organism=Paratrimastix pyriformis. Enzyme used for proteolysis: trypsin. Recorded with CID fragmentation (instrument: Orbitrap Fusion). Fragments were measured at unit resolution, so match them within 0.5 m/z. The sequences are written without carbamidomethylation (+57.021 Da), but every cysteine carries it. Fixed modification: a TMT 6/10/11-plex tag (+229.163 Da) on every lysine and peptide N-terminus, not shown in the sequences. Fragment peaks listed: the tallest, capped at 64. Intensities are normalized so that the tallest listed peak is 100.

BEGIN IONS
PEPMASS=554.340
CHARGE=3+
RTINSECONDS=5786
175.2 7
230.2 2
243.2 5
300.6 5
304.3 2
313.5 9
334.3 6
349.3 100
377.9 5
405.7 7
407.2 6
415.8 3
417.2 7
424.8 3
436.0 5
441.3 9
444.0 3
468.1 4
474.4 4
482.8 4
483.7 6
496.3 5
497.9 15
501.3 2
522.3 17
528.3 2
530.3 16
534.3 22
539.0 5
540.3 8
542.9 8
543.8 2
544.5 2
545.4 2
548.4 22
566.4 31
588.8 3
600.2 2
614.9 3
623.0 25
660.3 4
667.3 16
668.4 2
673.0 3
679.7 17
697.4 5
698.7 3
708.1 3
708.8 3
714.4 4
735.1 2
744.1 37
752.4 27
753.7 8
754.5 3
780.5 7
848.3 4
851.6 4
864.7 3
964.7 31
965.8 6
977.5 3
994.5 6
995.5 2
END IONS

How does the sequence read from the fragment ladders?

Given a precursor m/z of 554.340 and a charge of 3+, the neutral mass equals 1659.998 Da.

y series, C-terminal residue first, counted from water plus a proton (19.018):
y1 175.2: +156.2 = R
y2 304.3: +129.1 = E
y3 417.2: +112.9 = L/I
y4 530.3: +113.1 = L/I
y5 667.3: +137.0 = H
y6 780.5: +113.2 = L/I
y7 851.6: +71.1 = A
y8 964.7: +113.1 = L/I
Going from the last y ion to the whole peptide (MH+): 696.3 = a gap of unknown composition

Reading from the N-terminal end, the b series starts at a proton (1.007):
b 697.4: +696.4 = a gap of unknown composition
b 994.5: +297.1 = a gap consistent with C(+57.02) + H

What the steps support is [gap 696.4]LALHLLER; they leave the rest open. L is written for L/I.

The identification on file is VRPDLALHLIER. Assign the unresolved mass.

696.4 = [+229.1629]-VRPD (calculated 696.412)
Peptide mass: 1659.999 Da (calculated).

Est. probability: 99%
Fragment ions: y1 (175.2), y2 (304.3), y3 (417.2), y4 (530.3), y5 (667.3), y6 (780.5), y7 (851.6), y8 (964.7), y8(2+) (482.8), y9(2+) (540.3), y10(2+) (588.8), b4 (697.4), b4(2+) (349.3), b6(2+) (441.3), b7 (994.5), b7(2+) (497.9), b8(2+) (566.4), b9(2+) (623.0), b10(2+) (679.7), b11(2+) (744.1), prec-H2O(3+) (548.4), y5 iso1 (668.4), y8 iso1 (965.8), b7 iso1 (995.5)